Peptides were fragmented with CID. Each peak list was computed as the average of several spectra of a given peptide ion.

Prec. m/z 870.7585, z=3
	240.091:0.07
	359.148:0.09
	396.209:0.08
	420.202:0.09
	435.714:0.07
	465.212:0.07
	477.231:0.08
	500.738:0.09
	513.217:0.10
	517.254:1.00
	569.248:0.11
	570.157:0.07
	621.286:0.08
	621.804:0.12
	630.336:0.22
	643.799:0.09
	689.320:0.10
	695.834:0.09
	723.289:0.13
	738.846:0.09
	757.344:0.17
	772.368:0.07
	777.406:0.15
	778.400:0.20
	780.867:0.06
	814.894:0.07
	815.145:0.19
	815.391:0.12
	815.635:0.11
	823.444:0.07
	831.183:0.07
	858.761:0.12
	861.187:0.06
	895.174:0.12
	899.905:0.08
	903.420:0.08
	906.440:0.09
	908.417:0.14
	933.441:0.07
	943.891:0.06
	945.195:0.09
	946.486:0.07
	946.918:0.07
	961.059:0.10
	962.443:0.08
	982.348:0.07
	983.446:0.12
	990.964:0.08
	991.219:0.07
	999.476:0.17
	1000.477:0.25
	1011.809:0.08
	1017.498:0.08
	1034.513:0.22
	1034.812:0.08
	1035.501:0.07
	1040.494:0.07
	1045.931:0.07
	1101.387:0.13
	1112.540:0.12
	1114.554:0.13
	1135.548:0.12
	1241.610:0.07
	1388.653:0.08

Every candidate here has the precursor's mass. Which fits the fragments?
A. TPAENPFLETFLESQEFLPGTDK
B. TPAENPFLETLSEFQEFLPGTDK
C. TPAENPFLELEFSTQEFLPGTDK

(C)
Counting the matched b and y ions gives 9 for A, 9 for B and 13 for C.

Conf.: almost certain
Peak identities: {"359.148": "int. TQE", "420.202": "y4", "477.231": "int. LEFS", "513.217": "b5", "517.254": "y5", "630.336": "y6", "757.344": "b7", "777.406": "y7", "906.440": "y8", "999.476": "b9", "1017.498": "y9-NH3", "1034.513": "y9", "1035.501": "y9 13C", "1040.494": "y18-H2O++", "1112.540": "b10", "1135.548": "y10", "1241.610": "b11", "1388.653": "b12"}